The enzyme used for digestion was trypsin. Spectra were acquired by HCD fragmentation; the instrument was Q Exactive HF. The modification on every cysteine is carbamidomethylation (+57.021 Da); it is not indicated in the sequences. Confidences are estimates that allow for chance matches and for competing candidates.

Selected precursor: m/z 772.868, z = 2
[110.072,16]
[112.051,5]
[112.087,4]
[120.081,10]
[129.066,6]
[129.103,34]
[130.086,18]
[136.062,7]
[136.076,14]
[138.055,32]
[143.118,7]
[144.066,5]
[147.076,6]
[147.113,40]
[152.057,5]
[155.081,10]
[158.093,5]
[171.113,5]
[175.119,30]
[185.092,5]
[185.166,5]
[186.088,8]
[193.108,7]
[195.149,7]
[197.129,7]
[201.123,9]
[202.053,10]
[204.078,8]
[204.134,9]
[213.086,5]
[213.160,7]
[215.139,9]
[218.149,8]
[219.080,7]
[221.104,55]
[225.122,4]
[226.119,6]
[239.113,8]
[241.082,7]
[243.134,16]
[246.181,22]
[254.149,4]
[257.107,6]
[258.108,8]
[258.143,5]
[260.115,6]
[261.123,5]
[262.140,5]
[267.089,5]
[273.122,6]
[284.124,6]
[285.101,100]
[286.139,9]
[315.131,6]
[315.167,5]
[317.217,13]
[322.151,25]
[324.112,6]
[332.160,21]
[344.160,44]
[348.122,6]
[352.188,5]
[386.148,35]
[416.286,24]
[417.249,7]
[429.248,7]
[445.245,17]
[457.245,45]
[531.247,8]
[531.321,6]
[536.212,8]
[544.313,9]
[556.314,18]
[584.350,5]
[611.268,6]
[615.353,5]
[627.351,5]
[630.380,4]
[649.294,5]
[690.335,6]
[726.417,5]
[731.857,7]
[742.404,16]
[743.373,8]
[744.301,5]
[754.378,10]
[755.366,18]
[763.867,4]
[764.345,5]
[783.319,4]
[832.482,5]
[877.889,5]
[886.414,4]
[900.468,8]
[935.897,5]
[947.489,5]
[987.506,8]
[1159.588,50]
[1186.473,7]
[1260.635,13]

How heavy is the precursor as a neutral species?
M = (m/z − 1.00728) × 2 = 1543.721 Da.

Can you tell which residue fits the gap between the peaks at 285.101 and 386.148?
The residue mass of threonine (T) is 101.048, which matches the gap of 101.047.

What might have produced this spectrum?
* M[Oxidation]HTPDDTTVDGIVK - 99%

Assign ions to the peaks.
147.11 is y1 +K, 246.18 is y2 +V, 416.29 is y4 +GI, 531.32 is y5 +D, 630.38 is y6 +V, 832.48 is y8 +TT, 947.49 is y9 +D, 1159.59 is y11 +PD, 1260.64 is y12 +T, 285.10 is b2 +M[Oxidation]H, 386.15 is b3 +T, 1186.47 is b11, 129.10 is y1-H2O, 130.09 is y1-NH3, 690.34 is y13-H2O++, 221.10 is b2-CH4SO, 267.09 is b2-H2O, 322.15 is b3-CH4SO, 257.11 is a2, 763.87 is prec-H2O++, 764.35 is prec-NH3++, 286.14 is internal-DGI, 110.07 is imm H

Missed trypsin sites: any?
No, none.

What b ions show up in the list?
b2, b3 and b11.